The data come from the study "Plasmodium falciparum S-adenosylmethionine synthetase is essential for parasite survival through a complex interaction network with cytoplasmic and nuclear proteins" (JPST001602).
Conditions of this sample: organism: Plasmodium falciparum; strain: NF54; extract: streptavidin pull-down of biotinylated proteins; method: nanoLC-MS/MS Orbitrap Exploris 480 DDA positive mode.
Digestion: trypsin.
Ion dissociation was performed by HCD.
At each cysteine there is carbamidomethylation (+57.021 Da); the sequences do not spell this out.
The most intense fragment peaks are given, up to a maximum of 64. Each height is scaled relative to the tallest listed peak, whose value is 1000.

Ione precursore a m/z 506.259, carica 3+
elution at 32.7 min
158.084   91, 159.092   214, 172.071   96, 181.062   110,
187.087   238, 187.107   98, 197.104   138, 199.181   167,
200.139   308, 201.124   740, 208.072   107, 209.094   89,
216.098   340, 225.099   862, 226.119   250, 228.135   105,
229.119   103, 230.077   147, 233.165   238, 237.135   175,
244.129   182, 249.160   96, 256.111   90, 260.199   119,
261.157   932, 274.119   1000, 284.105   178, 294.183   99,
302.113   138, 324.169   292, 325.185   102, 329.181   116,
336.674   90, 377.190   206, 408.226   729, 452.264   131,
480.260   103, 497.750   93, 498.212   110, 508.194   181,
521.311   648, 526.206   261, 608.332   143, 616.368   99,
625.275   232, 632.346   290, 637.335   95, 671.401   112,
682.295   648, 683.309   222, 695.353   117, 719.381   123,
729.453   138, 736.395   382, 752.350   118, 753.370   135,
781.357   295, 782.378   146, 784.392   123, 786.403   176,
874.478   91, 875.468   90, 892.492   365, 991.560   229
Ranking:
- DWSHVGVSQLFNK (very high)
PTMs: none
Chemical formula: C69H101N19O20
Theoretical neutral mass: 1515.7470 Da
Share of listed intensity explained: 65%
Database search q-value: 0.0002
Observed mass: 1515.755 Da
Residues the ladder does not order: D1-W2, S3-H4, N12-K13
Peak assignments:
158.084   91 [unassigned], 159.092   214 [immonium W], 172.071   96 [unassigned], 181.062   110 [unassigned],
187.087   238 [unassigned], 187.107   98 [internal VS], 197.104   138 [internal SH-28], 199.181   167 [unassigned],
200.139   308 [unassigned], 201.124   740 [unassigned], 208.072   107 [unassigned], 209.094   89 [unassigned],
216.098   340 [internal SQ], 225.099   862 [internal SH], 226.119   250 [unassigned], 228.135   105 [unassigned],
229.119   103 [unassigned], 230.077   147 [unassigned], 233.165   238 [unassigned], 237.135   175 [internal HV],
244.129   182 [y2-17], 249.160   96 [unassigned], 256.111   90 [unassigned], 260.199   119 [unassigned],
261.157   932 [y2], 274.119   1000 [a2], 284.105   178 [b2-18], 294.183   99 [unassigned],
302.113   138 [b2], 324.169   292 [internal SHV], 325.185   102 [y5^2], 329.181   116 [internal SQL],
336.674   90 [unassigned], 377.190   206 [unassigned], 408.226   729 [y3], 452.264   131 [unassigned],
480.260   103 [unassigned], 497.750   93 [unassigned], 498.212   110 [a4], 508.194   181 [b4-18],
521.311   648 [y4], 526.206   261 [b4], 608.332   143 [y11^2], 616.368   99 [unassigned],
625.275   232 [b5], 632.346   290 [y5-17], 637.335   95 [unassigned], 671.401   112 [unassigned],
682.295   648 [b6], 683.309   222 [unassigned], 695.353   117 [unassigned], 719.381   123 [y6-17],
729.453   138 [unassigned], 736.395   382 [y6], 752.350   118 [unassigned], 753.370   135 [a7],
781.357   295 [b7], 782.378   146 [unassigned], 784.392   123 [unassigned], 786.403   176 [unassigned],
874.478   91 [y8-18], 875.468   90 [y8-17], 892.492   365 [y8], 991.560   229 [y9]